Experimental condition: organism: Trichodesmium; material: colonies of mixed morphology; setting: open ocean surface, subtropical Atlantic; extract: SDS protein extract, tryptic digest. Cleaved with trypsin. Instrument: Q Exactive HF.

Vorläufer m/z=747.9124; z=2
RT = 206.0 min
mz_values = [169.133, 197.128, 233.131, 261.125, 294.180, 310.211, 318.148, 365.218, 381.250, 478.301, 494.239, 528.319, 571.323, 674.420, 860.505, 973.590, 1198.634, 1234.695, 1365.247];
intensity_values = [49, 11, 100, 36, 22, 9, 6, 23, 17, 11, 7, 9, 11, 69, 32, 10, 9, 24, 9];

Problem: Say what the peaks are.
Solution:
197.128,b2-CH4SO
233.131,a2
261.125,b2
294.180,y2
310.211,internal PVL
318.148,b3
365.218,y3
381.250,internal PVLA
478.301,y4
528.319,internal PVLAF
571.323,b6-CH4SO
674.420,y6
860.505,y7
973.590,y8
1234.695,y11

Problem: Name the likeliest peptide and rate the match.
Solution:
- M(+15.99)LGGFLWPVLAFK 99%

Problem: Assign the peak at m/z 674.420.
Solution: For m/z 674.420, the assignment is y6: the last 6 residues (PVLAFK), charge 1+.